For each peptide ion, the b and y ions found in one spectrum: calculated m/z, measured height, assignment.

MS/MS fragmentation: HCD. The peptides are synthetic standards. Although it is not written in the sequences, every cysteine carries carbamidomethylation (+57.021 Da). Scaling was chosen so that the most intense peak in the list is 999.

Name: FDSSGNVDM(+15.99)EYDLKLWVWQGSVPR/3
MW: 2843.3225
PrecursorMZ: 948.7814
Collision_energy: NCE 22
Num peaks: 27
175.119 117 y(1)
263.103 505 b(2)
272.172 485 y(2)
350.135 159 b(3)
515.294 326 y(5)
557.793 100 y(9)++
643.352 233 y(6)
678.383 169 y(11)++
707.299 260 b(7)
734.925 224 y(12)++
822.326 128 b(8)
829.432 747 y(7)
873.970 146 y(14)++
928.500 596 y(8)
958.922 155 b(16)++
1008.456 485 b(17)++
1012.009 183 y(16)++
1069.522 999 y(17)++
1114.579 317 y(9)
1119.057 319 y(18)++
1165.525 423 b(19)++
1176.078 257 y(19)++
1204.589 522 y(20)++
1227.663 160 y(10)
1248.105 186 y(21)++
1287.086 153 b(22)++
1291.621 384 y(22)++

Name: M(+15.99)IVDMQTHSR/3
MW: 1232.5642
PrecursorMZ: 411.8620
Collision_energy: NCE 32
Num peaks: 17
175.119 356 y(1)
200.109 229 y(3)++
250.632 139 y(4)++
261.127 98 b(2)
262.151 531 y(2)
314.662 40 y(5)++
360.195 72 b(3)
380.182 263 y(6)++
399.210 697 y(3)
437.695 309 y(7)++
475.222 83 b(4)
487.230 95 y(8)++
500.258 999 y(4)
628.316 545 y(5)
759.357 367 y(6)
874.384 450 y(7)
973.452 44 y(8)

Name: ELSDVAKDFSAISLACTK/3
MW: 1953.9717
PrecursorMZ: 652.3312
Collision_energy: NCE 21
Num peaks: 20
147.113 109 y(1)
243.134 69 b(2)
330.166 61 b(3)
340.176 101 y(6)++
396.718 174 y(7)++
408.191 128 y(3)
475.752 52 y(9)++
479.228 350 y(4)
582.283 136 b(11)++
592.312 313 y(5)
615.298 141 b(6)
638.825 241 b(12)++
679.344 999 y(6)
682.341 200 b(13)++
706.366 155 y(13)++
774.401 114 b(15)++
792.428 320 y(7)
813.414 84 y(15)++
856.930 324 y(16)++
1163.558 260 b(11)

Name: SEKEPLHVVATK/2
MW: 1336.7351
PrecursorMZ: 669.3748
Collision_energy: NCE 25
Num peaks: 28
147.113 55 y(1)
217.082 64 b(2)
248.160 107 y(2)
319.198 127 y(3)
345.177 161 b(3)
418.266 94 y(4)
432.769 25 y(8)++
460.745 17 b(8)++
474.219 578 b(4)
497.290 12 y(9)++
510.280 10 b(9)++
517.334 48 y(5)
545.798 35 b(10)++
561.338 600 y(10)++
571.272 18 b(5)
596.322 81 b(11)++
625.859 49 y(11)++
654.393 85 y(6)
684.356 37 b(6)
767.477 27 y(7)
821.415 45 b(7)
864.530 999 y(8)
920.484 75 b(8)
993.573 328 y(9)
1019.552 112 b(9)
1090.589 67 b(10)
1121.668 68 y(10)
1191.637 61 b(11)

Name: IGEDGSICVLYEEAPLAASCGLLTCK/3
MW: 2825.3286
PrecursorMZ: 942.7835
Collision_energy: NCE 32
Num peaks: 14
307.143 255 y(2)
408.191 696 y(3)
521.275 226 y(4)
645.831 610 y(12)++
672.320 352 b(7)
691.381 325 y(6)
851.411 451 y(7)
931.419 251 b(9)
938.443 856 y(8)
1009.481 751 y(9)
1044.503 526 b(10)
1080.518 855 y(10)
1193.602 263 y(11)
1290.654 999 y(12)

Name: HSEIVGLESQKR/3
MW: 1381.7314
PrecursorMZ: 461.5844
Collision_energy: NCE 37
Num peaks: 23
175.119 449 y(1)
216.140 11 y(3)++
225.098 394 b(2)
259.656 114 y(4)++
283.650 33 b(5)++
303.214 172 y(2)
312.161 35 b(6)++
324.177 38 y(5)++
354.141 635 b(3)
380.719 47 y(6)++
409.230 67 y(7)++
431.272 168 y(3)
458.764 36 y(8)++
467.225 801 b(4)
518.305 880 y(4)
566.293 79 b(5)
623.315 494 b(6)
647.347 999 y(5)
736.399 55 b(7)
760.431 171 y(6)
817.453 749 y(7)
916.521 155 y(8)
1029.605 11 y(9)

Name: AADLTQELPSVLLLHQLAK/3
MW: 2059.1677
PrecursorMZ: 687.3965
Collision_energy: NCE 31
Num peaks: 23
143.081 233 b(2)
147.113 114 y(1)
218.150 95 y(2)
258.108 999 b(3)
331.234 55 y(3)
371.193 273 b(4)
459.293 65 y(4)
472.240 325 b(5)
596.352 198 y(5)
609.882 618 y(11)++
666.424 325 y(12)++
709.436 188 y(6)
730.945 302 y(13)++
794.975 199 y(14)++
822.520 159 y(7)
842.425 35 b(8)
845.499 569 y(15)++
902.041 56 y(16)++
935.604 178 y(8)
959.554 125 y(17)++
1121.704 49 y(10)
1218.757 730 y(11)
1460.884 67 y(13)

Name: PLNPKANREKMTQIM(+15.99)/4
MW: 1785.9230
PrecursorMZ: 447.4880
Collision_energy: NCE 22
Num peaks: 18
166.053 999 y(1)
211.144 54 b(2)
275.671 27 b(5)++
279.137 113 y(2)
311.190 9 b(6)++
325.187 63 b(3)
368.211 18 b(7)++
383.556 7 b(10)+++
427.236 224 b(11)+++
448.714 8 y(7)++
460.919 22 b(12)+++
488.255 38 y(12)+++
503.605 309 b(13)+++
541.300 469 b(14)+++
563.964 101 y(14)+++
619.305 60 y(10)++
640.351 11 b(11)++
754.904 90 b(13)++

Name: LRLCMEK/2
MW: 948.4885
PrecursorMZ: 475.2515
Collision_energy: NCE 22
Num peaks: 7
147.113 839 y(1)
270.192 39 b(2)
276.155 45 y(2)
543.307 189 b(4)
674.348 265 b(5)
680.311 153 y(5)
803.390 999 b(6)

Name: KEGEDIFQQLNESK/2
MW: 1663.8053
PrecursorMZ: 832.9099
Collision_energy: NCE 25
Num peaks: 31
147.113 224 y(1)
234.145 901 y(2)
258.145 203 b(2)
315.166 39 b(3)
363.187 302 y(3)
444.209 239 b(4)
477.230 580 y(4)
538.256 22 b(9)++
559.236 624 b(5)
590.314 416 y(5)
651.820 32 b(11)++
672.320 689 b(6)
704.341 26 y(12)++
716.341 202 b(12)++
718.373 445 y(6)
759.857 125 b(13)++
768.862 286 y(13)++
819.388 493 b(7)
846.432 546 y(7)
947.447 369 b(8)
993.500 999 y(8)
1075.505 280 b(9)
1106.584 573 y(9)
1188.589 420 b(10)
1221.611 378 y(10)
1302.632 210 b(11)
1350.654 84 y(11)
1407.675 716 y(12)
1431.675 468 b(12)
1518.707 228 b(13)
1536.718 487 y(13)